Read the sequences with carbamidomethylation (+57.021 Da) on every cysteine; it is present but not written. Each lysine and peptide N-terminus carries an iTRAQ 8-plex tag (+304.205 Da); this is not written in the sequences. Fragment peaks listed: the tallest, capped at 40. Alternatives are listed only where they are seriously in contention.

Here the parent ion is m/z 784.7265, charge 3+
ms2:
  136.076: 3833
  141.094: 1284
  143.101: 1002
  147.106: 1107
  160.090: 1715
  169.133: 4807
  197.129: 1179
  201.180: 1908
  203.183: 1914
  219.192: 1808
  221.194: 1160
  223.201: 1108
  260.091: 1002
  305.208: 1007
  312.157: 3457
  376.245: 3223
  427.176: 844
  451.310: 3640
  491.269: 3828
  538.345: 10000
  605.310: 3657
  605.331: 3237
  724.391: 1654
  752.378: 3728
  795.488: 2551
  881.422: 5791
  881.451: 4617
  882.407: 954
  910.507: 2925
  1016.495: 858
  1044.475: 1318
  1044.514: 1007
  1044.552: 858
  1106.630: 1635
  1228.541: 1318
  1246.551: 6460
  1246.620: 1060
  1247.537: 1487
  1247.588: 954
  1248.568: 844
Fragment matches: y1+ +K at 451.310; y2+ +S at 538.345; y5+ +GSI at 795.488; y6+ +D at 910.507; y8+ +PV at 1106.630; b1+ +A at 376.245; b2+ +D at 491.269; b3+ +N at 605.310; b4+ +F at 752.378; b5+ +E at 881.422; b6+ +Y at 1044.475; b8+ +SD at 1246.551; b8-H2O+ at 1228.541; int. DPVD at 427.176; imm Y at 136.076; intact tag at 305.208
First choice: ADNFEYSDPVDGSISK, firm
Modifications: only the fixed ones; Formula: C89[13C]14H158N24[15N]2O36; Monoisotopic mass: 2351.1742 Da; Error: -7.0 ppm; Cleavages seen: 11 of 15; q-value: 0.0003; Protein match: Phosphoglucomutase-1 (Pgm1, Q9D0F9); Taxon: Mus musculus

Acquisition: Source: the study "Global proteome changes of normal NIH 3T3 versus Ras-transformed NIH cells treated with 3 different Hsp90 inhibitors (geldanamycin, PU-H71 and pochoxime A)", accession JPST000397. The biological source of the sample is Mus musculus. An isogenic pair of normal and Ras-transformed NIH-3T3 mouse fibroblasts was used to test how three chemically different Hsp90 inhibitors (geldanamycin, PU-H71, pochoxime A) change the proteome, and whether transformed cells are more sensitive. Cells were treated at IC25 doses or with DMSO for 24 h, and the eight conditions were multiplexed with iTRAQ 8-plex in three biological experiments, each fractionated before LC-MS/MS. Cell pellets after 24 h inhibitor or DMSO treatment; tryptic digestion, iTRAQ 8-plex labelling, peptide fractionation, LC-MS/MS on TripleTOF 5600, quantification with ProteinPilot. Experimental condition: material: cultured fibroblast cells; time: 24 h treatment; medium: DMEM with 10% fetal bovine serum; mixed in run: normal NIH-3T3 and Ras-transformed NIH-3T3 cells treated with vehicle (DMSO), geldanamycin, PU-H71 or pochoxime A. The enzyme used for digestion was trypsin. These spectra were measured on TripleTOF 5600.